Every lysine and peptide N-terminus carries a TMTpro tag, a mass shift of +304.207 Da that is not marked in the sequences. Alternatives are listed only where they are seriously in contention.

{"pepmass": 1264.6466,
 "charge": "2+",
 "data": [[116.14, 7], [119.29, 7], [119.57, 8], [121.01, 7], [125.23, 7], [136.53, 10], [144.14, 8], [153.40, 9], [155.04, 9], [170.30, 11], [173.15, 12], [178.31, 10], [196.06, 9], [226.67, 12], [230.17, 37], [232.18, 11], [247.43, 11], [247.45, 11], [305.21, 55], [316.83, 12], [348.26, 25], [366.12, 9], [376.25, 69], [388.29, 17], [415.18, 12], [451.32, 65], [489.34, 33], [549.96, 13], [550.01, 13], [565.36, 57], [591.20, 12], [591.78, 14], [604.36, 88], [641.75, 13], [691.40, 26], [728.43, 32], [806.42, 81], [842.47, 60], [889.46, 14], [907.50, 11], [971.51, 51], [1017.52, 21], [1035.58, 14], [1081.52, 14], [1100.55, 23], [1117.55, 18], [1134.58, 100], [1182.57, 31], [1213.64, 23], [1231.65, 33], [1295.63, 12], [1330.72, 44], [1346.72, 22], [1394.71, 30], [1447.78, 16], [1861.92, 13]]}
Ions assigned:
* 451.32 = y(1) +K
* 565.36 = y(2) +N
* 728.43 = y(3) +Y
* 842.47 = y(4) +N
* 971.51 = y(5) +E
* 1134.58 = y(6) +Y
* 1346.72 = y(8) +LV
* 1447.78 = y(9) +T
* 376.25 = b(1) +A
* 489.34 = b(2) +L
* 604.36 = b(3) +D
* 691.40 = b(4) +S
* 806.42 = b(5) +D
* 1081.52 = b(7) +M(ox)Q
* 1182.57 = b(8) +T
* 1394.71 = b(10) +LV
* 1117.55 = y(6)-NH3
* 889.46 = b(6)-CH4SO
* 1017.52 = b(7)-CH4SO
* 1231.65 = b(9)-CH4SO
* 1330.72 = b(10)-CH4SO
* 348.26 = a(1)
* 305.21 = cleaved tag
Best match: ALDSDM(ox)QTLVYENYNK - very strong, 99%
PTMs: oxidation on M6; Theoretical neutral mass: 2527.2762 Da; Precursor mass error: +1.0 ppm; Intensity explained: 71%; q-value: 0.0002; Organism: Mus musculus; Order taken from the database: M6-Q7, L9-V10

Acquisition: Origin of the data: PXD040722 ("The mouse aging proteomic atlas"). The material is from Mus musculus. Sample details: strain: C57BL/6J; genotype: wild type; mixed in run: ages 6, 15, 24 and 30 months. The enzyme used for digestion was trypsin. For these measurements the instrument was Orbitrap Fusion Lumos.